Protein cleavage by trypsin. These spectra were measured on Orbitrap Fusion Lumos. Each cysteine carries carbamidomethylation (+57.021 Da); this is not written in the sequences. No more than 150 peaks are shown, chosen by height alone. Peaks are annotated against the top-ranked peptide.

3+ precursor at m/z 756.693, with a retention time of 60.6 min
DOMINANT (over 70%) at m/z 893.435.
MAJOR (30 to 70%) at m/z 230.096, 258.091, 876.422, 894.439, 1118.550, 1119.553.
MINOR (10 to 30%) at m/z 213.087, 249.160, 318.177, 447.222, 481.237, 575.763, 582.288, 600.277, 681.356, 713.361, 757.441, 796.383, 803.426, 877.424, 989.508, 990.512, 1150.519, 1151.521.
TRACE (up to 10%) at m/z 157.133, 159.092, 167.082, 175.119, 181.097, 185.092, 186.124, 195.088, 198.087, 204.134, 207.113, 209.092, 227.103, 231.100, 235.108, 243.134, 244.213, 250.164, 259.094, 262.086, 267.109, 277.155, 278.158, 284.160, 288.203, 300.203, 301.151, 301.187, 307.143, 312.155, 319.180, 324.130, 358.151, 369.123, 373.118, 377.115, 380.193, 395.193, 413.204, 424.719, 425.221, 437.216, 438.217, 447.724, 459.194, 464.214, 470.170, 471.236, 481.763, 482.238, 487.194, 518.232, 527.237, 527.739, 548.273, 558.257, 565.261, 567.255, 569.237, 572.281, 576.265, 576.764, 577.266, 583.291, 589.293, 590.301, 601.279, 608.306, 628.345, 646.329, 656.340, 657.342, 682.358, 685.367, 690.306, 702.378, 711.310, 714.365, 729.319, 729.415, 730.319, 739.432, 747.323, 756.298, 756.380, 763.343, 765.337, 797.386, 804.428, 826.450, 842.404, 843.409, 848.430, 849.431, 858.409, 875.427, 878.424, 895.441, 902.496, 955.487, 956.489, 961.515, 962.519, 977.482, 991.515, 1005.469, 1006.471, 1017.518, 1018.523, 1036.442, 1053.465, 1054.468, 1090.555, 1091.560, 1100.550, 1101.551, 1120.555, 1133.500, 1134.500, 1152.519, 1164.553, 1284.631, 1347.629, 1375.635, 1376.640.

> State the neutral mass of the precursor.
The calculation (m/z − 1.00728) × 3 returns 2267.057 Da.

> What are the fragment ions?
204.134  y2 +GK
318.177  y3 +N
481.237  y4 +Y
582.288  y5 +T
681.356  y6 +V
796.383  y7 +D
893.435  y8 +P
447.222  y8++
1053.465  y9 +C
527.237  y9++
1150.519  y10 +P
575.763  y10++
277.155  b2 +YL
656.340  b5 +IEH
713.361  b6 +G
876.422  b7 +Y
989.508  b8 +L
1118.550  b9 +E
608.306  b10++ +P
1375.635  b11 +C
186.124  y2-H2O
301.151  y3-NH3
464.214  y4-NH3
565.261  y5-NH3
875.427  y8-H2O
1036.442  y9-NH3
518.232  y9-H2O++
1133.500  y10-NH3
567.255  y10-NH3++
858.409  b7-H2O
1100.550  b9-H2O
249.160  a2
628.345  a5
685.367  a6
848.430  a7
961.515  a8
1090.555  a9
185.092  internal PD-CO
195.088  internal HG
209.092  internal EP-H2O
213.087  internal PD
227.103  internal EP
230.096  internal PC-CO
243.134  internal IE
258.091  internal PC
267.109  internal EH
312.155  internal PDV
324.130  internal EHG
358.151  internal HGY
373.118  internal CPD
380.193  internal IEH
413.204  internal PDVT
437.216  internal IEHG
470.170  internal PCPD
471.236  internal HGYL
487.194  internal EHGY
569.237  internal PCPDV
576.265  internal PDVTY
690.306  internal PDVTYN
231.100  internal PC-CO isotope
250.164  a2 isotope
259.094  internal PC isotope
278.158  b2 isotope
319.180  y3 isotope
447.724  y8++ isotope
482.238  y4 isotope
527.739  y9++ isotope
577.266  internal PDVTY isotope
583.291  y5 isotope
657.342  b5 isotope
682.358  y6 isotope
714.365  b6 isotope
797.386  y7 isotope
849.431  a7 isotope
877.424  b7 isotope
878.424  b7 2nd isotope
894.439  y8 isotope
895.441  y8 2nd isotope
962.519  a8 isotope
990.512  b8 isotope
991.515  b8 2nd isotope
1054.468  y9 isotope
1091.560  a9 isotope
1101.551  b9-H2O isotope
1119.553  b9 isotope
1120.555  b9 2nd isotope
1134.500  y10-NH3 isotope
1151.521  y10 isotope
1152.519  y10 2nd isotope
1376.640  b11 isotope

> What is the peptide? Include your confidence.
YLIEHGYLEPCPDVTYNGK
Estimated probability: 99%
Probably co-isolated: SFNM(+15.99)DVTIGEDLR (2+, m/z 756.85): y1 175.119, b2 235.108, y2 288.203, y5 589.293, y6 702.378, y7 803.426, y8 902.496, y9 1017.518, y10 1164.553